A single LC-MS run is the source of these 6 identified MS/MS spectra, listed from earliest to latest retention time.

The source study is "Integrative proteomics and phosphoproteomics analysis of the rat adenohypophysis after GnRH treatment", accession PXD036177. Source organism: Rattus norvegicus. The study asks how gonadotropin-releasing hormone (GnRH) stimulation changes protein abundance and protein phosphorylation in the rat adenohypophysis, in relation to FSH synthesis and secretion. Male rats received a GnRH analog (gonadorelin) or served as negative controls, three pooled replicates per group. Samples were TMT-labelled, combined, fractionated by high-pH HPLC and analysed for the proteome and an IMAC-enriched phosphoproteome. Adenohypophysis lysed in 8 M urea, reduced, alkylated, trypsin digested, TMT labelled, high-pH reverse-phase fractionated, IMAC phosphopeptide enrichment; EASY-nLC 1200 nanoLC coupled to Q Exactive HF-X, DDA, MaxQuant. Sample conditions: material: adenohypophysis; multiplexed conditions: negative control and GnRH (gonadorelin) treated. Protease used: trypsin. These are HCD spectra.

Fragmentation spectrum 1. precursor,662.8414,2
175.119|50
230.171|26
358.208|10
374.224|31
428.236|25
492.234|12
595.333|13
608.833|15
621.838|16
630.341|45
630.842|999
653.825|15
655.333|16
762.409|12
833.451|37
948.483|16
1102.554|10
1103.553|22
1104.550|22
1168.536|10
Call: [TMT6plex]-M[Oxidation]DASASAATVR
Conf.: highly likely, 90%
Matched intensity: 85%
Source protein: Aflatoxin B1 aldehyde reductase member 2 (Akr7a2, Q8CG45)
Residues: 59-69
Taxon: Rattus norvegicus
Order not fixed by the main ion series: S4-V10
Peak annotations: y1 = 175.119, cleaved tag = 230.171, y3-17 = 358.208, b2-64 = 428.236, b2 = 492.234, p-64^2+ = 630.842, y8 = 762.409, y9 = 833.451, y10 = 948.483

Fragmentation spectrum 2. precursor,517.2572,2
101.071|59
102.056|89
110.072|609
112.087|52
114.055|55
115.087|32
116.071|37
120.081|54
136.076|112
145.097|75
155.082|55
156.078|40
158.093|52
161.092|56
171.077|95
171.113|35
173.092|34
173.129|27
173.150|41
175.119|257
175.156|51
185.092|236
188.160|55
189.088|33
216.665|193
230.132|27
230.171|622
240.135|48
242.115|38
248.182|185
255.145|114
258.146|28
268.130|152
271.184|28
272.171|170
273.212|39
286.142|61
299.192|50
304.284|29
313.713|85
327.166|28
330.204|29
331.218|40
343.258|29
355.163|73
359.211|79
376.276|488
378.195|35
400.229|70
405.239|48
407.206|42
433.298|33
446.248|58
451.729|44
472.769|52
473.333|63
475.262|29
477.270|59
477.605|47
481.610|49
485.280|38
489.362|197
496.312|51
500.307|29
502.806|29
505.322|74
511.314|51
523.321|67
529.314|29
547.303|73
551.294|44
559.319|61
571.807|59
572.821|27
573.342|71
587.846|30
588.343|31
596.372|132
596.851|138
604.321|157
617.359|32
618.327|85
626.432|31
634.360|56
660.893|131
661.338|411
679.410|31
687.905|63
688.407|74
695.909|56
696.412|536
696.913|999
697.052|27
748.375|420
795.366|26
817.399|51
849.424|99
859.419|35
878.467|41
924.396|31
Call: [Acetyl]-AATSGGFQPR
Conf.: almost certain, 99%
Matched intensity: 26%
Order not fixed by the main ion series: none
Peak annotations: immonium Q = 101.071, immonium R-17 = 112.087, b1 = 114.055, immonium F = 120.081, y1-17 = 158.093, y1 = 175.119, b2 = 185.092, y2-17 = 255.145, a3 = 258.146, b3-18 = 268.130, y2 = 272.171, b3 = 286.142, b4-18 = 355.163, y3 = 400.229, y9-18^2+ = 451.729, y4 = 547.303, y5 = 604.321, y6 = 661.338, y7 = 748.375, y8 = 849.424

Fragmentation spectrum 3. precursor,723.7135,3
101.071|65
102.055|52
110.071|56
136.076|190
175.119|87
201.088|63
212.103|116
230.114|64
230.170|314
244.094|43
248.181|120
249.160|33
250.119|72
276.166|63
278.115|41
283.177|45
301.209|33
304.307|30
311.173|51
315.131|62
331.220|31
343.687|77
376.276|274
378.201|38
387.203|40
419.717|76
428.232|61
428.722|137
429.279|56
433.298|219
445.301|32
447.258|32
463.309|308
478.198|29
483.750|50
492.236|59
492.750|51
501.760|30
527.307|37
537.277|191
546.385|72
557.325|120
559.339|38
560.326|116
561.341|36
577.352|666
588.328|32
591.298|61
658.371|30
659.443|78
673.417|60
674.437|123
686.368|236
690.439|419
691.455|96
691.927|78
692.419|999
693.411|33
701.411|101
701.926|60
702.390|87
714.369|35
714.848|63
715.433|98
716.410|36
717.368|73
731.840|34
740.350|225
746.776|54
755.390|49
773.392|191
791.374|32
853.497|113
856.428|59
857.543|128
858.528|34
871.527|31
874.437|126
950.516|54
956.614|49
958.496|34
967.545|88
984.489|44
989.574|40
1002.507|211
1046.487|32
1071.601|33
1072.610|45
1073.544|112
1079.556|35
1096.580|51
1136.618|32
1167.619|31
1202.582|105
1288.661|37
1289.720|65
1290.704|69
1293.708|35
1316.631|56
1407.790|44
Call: [TMT6plex]-AQQESTQAENYLNSK[TMT6plex]
Conf.: almost certain, 99%
Matched intensity: 45%
Source protein: Intraflagellar transport 43 (Ift43, A0A8I5ZRK4)
Residues: 26-40
Taxon: Rattus norvegicus
Order not fixed by the main ion series: none
Peak annotations: immonium Q = 101.071, immonium E = 102.055, immonium Y = 136.076, cleaved tag = 230.170, b1 = 301.209, int(AEN) = 315.131, y1 = 376.276, y2-18 = 445.301, y2 = 463.309, b3 = 557.325, y3-18 = 559.339, y3-17 = 560.326, y3 = 577.352, a4 = 658.371, y4-17 = 673.417, b4 = 686.368, y4 = 690.439, b5-18 = 755.390, b5 = 773.392, y5 = 853.497, b6-18 = 856.428, b6 = 874.437, y6-17 = 950.516, y6 = 967.545, b7-18 = 984.489, b7 = 1002.507, b8 = 1073.544, y7-17 = 1079.556, y7 = 1096.580, y8 = 1167.619, b9 = 1202.582, b10 = 1316.631

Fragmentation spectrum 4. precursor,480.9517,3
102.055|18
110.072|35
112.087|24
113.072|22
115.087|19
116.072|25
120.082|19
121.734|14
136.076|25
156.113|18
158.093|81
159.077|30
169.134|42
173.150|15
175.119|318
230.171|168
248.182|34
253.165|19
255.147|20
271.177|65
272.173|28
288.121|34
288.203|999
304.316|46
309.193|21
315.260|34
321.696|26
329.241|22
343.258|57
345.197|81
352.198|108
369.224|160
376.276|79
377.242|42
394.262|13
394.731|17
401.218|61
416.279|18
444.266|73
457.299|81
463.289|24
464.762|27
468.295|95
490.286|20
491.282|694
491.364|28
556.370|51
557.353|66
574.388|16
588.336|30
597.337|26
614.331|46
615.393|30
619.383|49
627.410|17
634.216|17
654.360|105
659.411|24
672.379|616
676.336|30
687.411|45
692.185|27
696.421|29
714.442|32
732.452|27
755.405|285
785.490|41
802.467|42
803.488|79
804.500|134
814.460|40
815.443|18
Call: [TMT6plex]-VQVASLNVPER
Conf.: highly likely, 90%
Matched intensity: 16%
Source protein: Myb-binding protein 1A (Mybbp1a, O35821)
Residues: 431-441
Taxon: Rattus norvegicus
Order not fixed by the main ion series: N7-V8, P9-E10
Peak annotations: immonium E = 102.055, immonium R-17 = 112.087, y1-17 = 158.093, y1 = 175.119, cleaved tag = 230.171, b1 = 329.241, y3 = 401.218, b2 = 457.299, b3 = 556.370, y5 = 614.331, b4 = 627.410, b5 = 714.442

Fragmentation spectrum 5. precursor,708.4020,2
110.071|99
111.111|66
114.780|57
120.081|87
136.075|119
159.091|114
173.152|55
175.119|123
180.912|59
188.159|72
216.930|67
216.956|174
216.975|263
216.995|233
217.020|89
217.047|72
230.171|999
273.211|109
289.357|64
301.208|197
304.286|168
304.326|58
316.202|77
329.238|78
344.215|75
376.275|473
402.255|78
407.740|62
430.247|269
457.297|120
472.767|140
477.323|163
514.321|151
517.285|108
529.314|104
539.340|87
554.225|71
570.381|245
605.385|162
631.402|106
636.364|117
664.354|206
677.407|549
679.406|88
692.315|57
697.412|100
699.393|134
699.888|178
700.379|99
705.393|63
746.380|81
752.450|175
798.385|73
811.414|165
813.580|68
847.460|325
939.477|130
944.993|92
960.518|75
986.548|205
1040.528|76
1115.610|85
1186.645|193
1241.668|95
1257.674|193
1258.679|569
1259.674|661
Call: [TMT6plex]-AESFFQTK[TMT6plex]
Conf.: almost certain, 99%
Matched intensity: 37%
Source protein: Acylamino-acid-releasing enzyme (Apeh, P13676)
Residues: 173-180
Taxon: Rattus norvegicus
Order not fixed by the main ion series: none
Peak annotations: immonium F = 120.081, cleaved tag = 230.171, a1 = 273.211, b1 = 301.208, y1 = 376.275, a2 = 402.255, b2 = 430.247, y2 = 477.323, b3 = 517.285, y3 = 605.385, b4 = 664.354, p-18^2+ = 699.393, p-17^2+ = 699.888, y4 = 752.450, b5 = 811.414, b6 = 939.477, y6 = 986.548, b7 = 1040.528, y7 = 1115.610

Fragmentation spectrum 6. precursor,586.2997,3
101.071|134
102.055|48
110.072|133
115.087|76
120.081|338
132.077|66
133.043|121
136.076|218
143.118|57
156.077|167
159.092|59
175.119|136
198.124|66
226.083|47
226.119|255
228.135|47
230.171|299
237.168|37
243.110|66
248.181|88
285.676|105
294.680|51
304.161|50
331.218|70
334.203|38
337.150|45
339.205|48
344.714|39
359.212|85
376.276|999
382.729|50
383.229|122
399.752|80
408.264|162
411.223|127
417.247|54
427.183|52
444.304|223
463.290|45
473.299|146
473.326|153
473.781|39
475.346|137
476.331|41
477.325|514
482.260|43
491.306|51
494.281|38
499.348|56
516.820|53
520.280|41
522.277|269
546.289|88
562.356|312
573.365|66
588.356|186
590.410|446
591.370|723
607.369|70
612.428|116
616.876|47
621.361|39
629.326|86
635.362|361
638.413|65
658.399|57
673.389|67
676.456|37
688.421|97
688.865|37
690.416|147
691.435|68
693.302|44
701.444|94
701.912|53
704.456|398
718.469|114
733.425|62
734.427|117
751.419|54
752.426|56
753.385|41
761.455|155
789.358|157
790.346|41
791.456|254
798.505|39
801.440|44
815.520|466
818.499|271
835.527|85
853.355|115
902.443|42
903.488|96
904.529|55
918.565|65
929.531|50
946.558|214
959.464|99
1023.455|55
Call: [TMT6plex]-EYIVGLC[Carbamidomethyl]M[Oxidation]EIER
Conf.: almost certain, 99%
Matched intensity: 23%
Source protein: Coatomer subunit alpha (Copa, G3V6T1)
Residues: 1062-1073
Taxon: Rattus norvegicus
Order not fixed by the main ion series: C7-M8
Peak annotations: immonium E = 102.055, immonium C(cam) = 133.043, immonium Y = 136.076, y1 = 175.119, cleaved tag = 230.171, y2 = 304.161, a1 = 331.218, b1 = 359.212, y3 = 417.247, y6^2+ = 427.183, a2 = 494.281, b2 = 522.277, y4 = 546.289, a3 = 607.369, y5-64 = 629.326, b3 = 635.362, b4 = 734.427, y6-64 = 789.358, b5 = 791.456, y6 = 853.355, y7-64 = 902.443, b6 = 904.529, y8-64 = 959.464, y8 = 1023.455